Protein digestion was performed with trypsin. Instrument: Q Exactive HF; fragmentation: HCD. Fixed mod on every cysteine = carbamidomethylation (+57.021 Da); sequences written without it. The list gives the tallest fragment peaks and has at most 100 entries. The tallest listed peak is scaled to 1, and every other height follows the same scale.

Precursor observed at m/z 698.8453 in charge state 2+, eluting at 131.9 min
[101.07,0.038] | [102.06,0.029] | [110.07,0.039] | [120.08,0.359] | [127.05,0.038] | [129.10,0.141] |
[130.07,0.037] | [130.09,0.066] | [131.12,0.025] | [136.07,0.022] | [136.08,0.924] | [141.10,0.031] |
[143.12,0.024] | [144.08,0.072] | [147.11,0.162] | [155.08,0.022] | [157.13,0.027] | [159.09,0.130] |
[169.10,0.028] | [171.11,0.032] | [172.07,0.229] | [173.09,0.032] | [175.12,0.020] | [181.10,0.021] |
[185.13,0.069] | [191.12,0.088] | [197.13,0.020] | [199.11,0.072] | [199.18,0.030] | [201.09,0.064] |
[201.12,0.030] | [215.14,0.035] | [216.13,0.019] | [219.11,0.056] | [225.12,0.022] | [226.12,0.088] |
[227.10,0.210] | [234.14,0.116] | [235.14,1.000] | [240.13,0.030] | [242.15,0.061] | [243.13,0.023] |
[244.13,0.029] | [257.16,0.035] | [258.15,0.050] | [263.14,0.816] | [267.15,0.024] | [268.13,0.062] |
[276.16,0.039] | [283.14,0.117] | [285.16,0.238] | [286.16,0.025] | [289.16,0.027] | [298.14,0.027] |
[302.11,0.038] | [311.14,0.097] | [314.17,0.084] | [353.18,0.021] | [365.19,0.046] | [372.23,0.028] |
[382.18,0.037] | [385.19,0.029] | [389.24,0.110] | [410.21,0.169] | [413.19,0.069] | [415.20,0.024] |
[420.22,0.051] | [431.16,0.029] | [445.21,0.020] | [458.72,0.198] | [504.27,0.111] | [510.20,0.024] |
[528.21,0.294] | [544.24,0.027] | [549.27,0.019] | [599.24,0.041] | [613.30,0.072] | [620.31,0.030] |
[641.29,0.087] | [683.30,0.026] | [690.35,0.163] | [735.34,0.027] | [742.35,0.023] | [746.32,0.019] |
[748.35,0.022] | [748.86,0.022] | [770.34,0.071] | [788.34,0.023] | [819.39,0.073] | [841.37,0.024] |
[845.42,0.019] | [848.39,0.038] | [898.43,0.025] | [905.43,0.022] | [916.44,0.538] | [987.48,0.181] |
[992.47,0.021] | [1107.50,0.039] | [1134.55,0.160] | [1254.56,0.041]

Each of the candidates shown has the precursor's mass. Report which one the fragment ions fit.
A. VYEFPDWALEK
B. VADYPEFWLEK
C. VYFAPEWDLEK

VYFAPEWDLEK, choice C. Matched ions (b and y): 5 for A, 4 for B and 12 for C.

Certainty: 99%
Ions assigned: 235.14 [a2]; 136.08 [immonium Y]; 263.14 [b2]; 916.44 [y7]; 120.08 [immonium F]; 528.21 [internal PEWD]; 227.10 [internal PE]; 458.72 [y7^2]; 987.48 [y8]; 410.21 [b3]; 690.35 [y5]; 147.11 [y1]; 1134.55 [y9]; 129.10 [y1-H2O]; 159.09 [immonium W]; 283.14 [internal YF-CO]; 504.27 [y4]; 389.24 [y3]; 311.14 [internal YF]; 191.12 [internal FA-CO]; 641.29 [internal PEWDL]; 819.39 [y6]; 199.11 [internal PE-CO]; 770.34 [internal PEWDLE]; 130.09 [y1-NH3]; 219.11 [internal FA]; 258.15 [y2-H2O]; 276.16 [y2]; 302.11 [internal WD]; 382.18 [internal YFA]; 215.14 [internal LE-CO]; 141.10 [internal AP-CO]; 431.16 [internal EWD]; 102.06 [immonium E]; 169.10 [internal AP]; 544.24 [internal EWDL]; 298.14 [internal APE]; 898.43 [y7-H2O]; 415.20 [internal WDL]; 243.13 [internal LE]; 225.12 [internal LE-H2O]; 445.21 [internal FAPE]